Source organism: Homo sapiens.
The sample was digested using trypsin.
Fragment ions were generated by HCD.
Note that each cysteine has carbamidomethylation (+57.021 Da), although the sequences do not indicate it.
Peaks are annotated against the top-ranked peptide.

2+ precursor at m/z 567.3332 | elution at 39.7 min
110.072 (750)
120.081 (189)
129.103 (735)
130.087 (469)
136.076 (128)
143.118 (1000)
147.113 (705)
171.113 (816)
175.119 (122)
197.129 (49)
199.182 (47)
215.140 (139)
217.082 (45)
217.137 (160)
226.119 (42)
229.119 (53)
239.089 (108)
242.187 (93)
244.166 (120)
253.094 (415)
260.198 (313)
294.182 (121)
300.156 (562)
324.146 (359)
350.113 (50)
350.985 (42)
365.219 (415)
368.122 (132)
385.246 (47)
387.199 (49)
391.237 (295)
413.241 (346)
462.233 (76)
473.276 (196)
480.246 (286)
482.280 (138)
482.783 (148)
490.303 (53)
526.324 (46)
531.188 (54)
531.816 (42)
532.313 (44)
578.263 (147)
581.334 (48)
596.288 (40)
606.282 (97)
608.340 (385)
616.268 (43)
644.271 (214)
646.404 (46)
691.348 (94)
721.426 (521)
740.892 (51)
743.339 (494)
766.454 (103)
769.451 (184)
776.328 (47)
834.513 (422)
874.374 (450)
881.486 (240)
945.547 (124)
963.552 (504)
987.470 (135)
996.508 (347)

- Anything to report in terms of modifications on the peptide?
  No, there is none to report.

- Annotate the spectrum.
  {"y1 +K": 147.113, "y2 +F": 294.182, "y3 +A": 365.219, "y4 +D": 480.246, "y5 +K": 608.340, "y6 +L": 721.426, "y7 +I": 834.513, "y8 +E": 963.552, "y8²⁺": 482.280, "y9²⁺ +V": 531.816, "b2 +AV": 171.113, "b3 +E": 300.156, "b4 +I": 413.241, "b5 +L": 526.324, "b7 +KD": 769.451, "y1-H2O": 129.103, "y1-NH3": 130.087, "y4-H2O": 462.233, "y8-H2O": 945.547, "y8-H2O²⁺": 473.276, "a2": 143.118, "a4": 385.246, "VE internal": 229.119, "LK internal": 242.187, "immonium F": 120.081, "y8²⁺+i": 482.783}

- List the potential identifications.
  {"AVEILKDAFK": "99%"}

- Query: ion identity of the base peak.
  m/z 143.118 represents a2, namely the first 2 residues (AV), charge 1+, minus CO.